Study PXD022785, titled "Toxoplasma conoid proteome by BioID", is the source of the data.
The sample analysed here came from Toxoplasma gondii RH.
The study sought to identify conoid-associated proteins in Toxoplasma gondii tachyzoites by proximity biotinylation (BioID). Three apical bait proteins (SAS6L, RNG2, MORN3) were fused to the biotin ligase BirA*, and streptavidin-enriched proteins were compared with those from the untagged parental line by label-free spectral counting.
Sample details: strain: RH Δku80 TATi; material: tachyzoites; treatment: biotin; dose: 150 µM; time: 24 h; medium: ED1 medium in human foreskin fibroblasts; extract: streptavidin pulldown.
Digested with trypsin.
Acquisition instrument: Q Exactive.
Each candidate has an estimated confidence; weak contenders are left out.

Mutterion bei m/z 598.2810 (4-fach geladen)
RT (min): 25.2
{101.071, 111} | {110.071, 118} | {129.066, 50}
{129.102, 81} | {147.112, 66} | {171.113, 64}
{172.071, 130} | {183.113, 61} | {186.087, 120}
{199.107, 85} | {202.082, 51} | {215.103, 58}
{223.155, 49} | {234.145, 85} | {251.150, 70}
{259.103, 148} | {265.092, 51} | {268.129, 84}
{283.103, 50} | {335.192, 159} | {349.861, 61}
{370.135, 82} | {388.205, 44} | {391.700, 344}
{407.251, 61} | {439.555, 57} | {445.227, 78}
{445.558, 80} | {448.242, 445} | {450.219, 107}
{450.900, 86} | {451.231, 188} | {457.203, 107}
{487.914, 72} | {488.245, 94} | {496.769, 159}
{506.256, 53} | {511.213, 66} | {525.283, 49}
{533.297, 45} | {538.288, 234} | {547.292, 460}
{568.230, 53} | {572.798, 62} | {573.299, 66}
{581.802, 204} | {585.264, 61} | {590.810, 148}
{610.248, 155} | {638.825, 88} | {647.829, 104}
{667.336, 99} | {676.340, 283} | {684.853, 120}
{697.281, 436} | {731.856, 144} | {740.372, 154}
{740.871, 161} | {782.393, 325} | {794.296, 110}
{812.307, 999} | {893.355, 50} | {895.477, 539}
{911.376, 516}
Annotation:
| m/z | ion |
|---|---|
| 147.112 | y1 |
| 234.145 | y2 |
| 335.192 | y3 |
| 450.219 | y4 |
| 610.248 | y5 |
| 697.281 | y6 |
| 812.307 | y7 |
| 911.376 | y8 |
| 251.150 | b2 |
| 407.251 | b3 |
| 782.393 | b6 |
| 391.700 | b6²⁺ |
| 895.477 | b7 |
| 448.242 | b7²⁺ |
| 496.769 | b8²⁺ |
| 547.292 | b9²⁺ |
| 590.810 | b10²⁺ |
| 647.829 | b11²⁺ |
| 676.340 | b12²⁺ |
| 451.231 | b12³⁺ |
| 740.372 | b13²⁺ |
| 129.102 | y1-H2O |
| 794.296 | y7-H2O |
| 511.213 | y9-H2O²⁺ |
| 538.288 | b9-H2O²⁺ |
| 581.802 | b10-H2O²⁺ |
| 638.825 | b11-H2O²⁺ |
| 667.336 | b12-H2O²⁺ |
| 731.856 | b13-NH3²⁺ |
| 223.155 | a2 |
| 171.113 | internal PT-CO |
| 172.071 | internal NG |
| 186.087 | internal GQ |
| 199.107 | internal PT |
| 202.082 | internal SN |
| 215.103 | internal VD |
| 259.103 | internal SNG |
| 457.203 | internal PTSNG |
| 585.264 | internal PTSNGQ |
| 101.071 | Q immonium |
| 110.071 | H immonium |
| 740.871 | b13²⁺ iso1 |
Peptide call: HLRPYDIPTSNGQVDSC(cam)DTSK (confidence 99%)
Molecular formula: C99H156N30O37S
Share of listed intensity explained: 85%
Bonds covered: 17 of 20
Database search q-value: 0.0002
From protein: Alveolin domain containing intermediate filament IMC14 (BN1205_073840, V4YVB5)
Species: Toxoplasma gondii
Neutral mass: 2389.095 Da